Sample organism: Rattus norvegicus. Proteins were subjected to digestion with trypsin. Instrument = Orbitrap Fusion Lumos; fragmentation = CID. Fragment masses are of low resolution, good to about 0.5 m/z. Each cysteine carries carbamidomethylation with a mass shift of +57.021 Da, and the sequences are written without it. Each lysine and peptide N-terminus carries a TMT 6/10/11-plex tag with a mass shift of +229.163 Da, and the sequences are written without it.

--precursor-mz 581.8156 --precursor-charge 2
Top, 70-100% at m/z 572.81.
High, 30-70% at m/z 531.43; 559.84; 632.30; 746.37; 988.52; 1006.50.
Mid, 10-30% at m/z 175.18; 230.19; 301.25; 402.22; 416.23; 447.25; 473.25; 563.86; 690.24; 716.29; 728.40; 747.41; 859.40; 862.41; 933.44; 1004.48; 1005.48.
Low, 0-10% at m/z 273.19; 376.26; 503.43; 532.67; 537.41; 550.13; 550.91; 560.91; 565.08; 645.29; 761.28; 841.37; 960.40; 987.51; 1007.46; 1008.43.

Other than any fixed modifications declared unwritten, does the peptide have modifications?
No reportable modification.

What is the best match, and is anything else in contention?
ATEGGTLER
Confidence in the match: 99%

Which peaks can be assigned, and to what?
y1 175.18
a1 273.19
b1 301.25
b2 402.22
a3 503.43
b3 531.43
p-H2O^2+ 572.81
y6 632.30
b5 645.29
b6-H2O 728.40
b6 746.37
y7 761.28
b7-H2O 841.37
b7 859.40
y8 862.41
b8 988.52

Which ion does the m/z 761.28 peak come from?
What appears at m/z 761.28 is y7, namely the last 7 residues (EGGTLER), charge 1+.

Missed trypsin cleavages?
Missed cleavages: none.